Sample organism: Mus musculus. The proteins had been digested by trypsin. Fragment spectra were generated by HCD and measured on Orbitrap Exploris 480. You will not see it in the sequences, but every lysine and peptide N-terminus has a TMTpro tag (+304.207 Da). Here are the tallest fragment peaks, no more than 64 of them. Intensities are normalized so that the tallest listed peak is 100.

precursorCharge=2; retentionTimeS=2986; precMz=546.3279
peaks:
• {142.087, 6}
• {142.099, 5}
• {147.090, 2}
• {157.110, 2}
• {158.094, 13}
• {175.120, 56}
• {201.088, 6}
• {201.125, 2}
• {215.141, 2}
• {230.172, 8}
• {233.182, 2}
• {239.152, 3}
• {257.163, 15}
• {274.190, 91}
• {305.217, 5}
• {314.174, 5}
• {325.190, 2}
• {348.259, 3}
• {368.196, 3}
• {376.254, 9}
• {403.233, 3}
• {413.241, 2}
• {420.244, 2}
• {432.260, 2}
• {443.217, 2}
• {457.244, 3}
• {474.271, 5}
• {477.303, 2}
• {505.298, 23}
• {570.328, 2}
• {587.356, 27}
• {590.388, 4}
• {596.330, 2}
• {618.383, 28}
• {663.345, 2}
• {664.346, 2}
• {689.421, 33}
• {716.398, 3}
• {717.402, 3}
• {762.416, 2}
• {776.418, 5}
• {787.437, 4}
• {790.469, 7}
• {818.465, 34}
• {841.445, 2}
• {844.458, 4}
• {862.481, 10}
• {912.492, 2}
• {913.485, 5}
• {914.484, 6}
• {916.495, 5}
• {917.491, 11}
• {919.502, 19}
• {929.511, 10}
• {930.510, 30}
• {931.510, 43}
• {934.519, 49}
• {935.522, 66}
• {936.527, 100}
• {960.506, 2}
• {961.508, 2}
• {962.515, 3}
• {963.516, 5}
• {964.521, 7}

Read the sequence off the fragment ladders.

The precursor ion at m/z 546.3279 carries charge 2+, so its neutral mass is 1090.641 Da.

Reading from the C-terminal end, the y series starts at water plus a proton (19.018):
y1 175.120: +156.102 = R
y2 274.190: +99.070 = V
y3 403.233: +129.043 = E
y4 474.271: +71.038 = A
y5 587.356: +113.085 = L/I
y6 716.398: +129.042 = E
How far from the last y ion to MH+? 375.25 = A with the terminal +304.21

Start at 1.007 (a proton) and follow the b series from the N-terminus:
b1 376.254: +375.247 = A with the terminal +304.21
b2 505.298: +129.044 = E
b3 618.383: +113.085 = L/I
b4 689.421: +71.038 = A
b5 818.465: +129.044 = E
Remainder from the last b ion to MH+ minus water: 255.17 = tentatively R + V, order unknown

Calculated mass 1090.631 Da; matched peptide AELAEVR. The mass differences alone cannot distinguish L from I.

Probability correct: 99%
Peak labels: 175.120: y1, 274.190: y2, 403.233: y3, 474.271: y4, 587.356: y5, 716.398: y6, 376.254: b1, 505.298: b2, 618.383: b3, 689.421: b4, 818.465: b5, 157.110: y1-H2O, 158.094: y1-NH3, 257.163: y2-NH3, 457.244: y4-NH3, 570.328: y5-NH3, 348.259: a1, 477.303: a2, 590.388: a3, 790.469: a5, 201.088: int AE, 314.174: int ELA, 413.241: int LAEV, 443.217: int ELAE, 305.217: intact tag